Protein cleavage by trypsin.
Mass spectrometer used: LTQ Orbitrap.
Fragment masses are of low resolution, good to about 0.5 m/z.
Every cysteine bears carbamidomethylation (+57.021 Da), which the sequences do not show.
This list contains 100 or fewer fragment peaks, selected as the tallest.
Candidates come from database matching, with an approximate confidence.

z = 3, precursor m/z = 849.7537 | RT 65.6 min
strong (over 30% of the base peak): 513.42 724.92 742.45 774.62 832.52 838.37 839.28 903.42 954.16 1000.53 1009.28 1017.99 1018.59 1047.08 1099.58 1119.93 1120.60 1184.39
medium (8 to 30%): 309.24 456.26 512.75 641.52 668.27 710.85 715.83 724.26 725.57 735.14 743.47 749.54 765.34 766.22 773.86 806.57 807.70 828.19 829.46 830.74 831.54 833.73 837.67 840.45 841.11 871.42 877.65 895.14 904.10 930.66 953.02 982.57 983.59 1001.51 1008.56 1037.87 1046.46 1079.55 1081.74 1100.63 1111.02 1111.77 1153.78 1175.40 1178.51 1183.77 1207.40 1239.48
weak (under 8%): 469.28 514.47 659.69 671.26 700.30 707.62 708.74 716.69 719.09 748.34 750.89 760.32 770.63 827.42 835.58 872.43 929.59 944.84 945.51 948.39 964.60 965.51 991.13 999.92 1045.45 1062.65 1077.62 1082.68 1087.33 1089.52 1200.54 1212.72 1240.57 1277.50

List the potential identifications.
LQEDK(+6)EQMAQQLVEETQGFQR(+6), probability 0.99

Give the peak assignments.
309.24 y2, 456.26 y3, 469.28 b4-NH3, 513.42 y4, 514.47 y4 M+1, 641.52 y5, 668.27 b11++, 724.92 b12++, 735.14 y12++, 742.45 y6, 743.47 y6 M+1, 749.54 b6, 770.63 y13++, 774.62 b13++, 871.42 y7, 872.43 y7 M+1, 877.65 b7, 903.42 b15++, 954.16 b16++, 964.60 y16++, 982.57 y8-H2O, 983.59 y8-H2O M+1, 1000.53 y8, 1001.51 y8 M+1, 1008.56 b8, 1009.28 b17-H2O++, 1017.99 b17++, 1046.46 b18++, 1079.55 b9, 1099.58 y9, 1100.63 y9 M+1, 1119.93 b19++, 1153.78 y19++, 1184.39 b20++, 1212.72 y10

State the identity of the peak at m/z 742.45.
At m/z 742.45: y6, corresponding to the last 6 residues (TQGFQR), charge 1+.

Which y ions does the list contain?
y2, y3, y4, y5, y6, y7, y8, y9, y10, y12, y13, y16 and y19.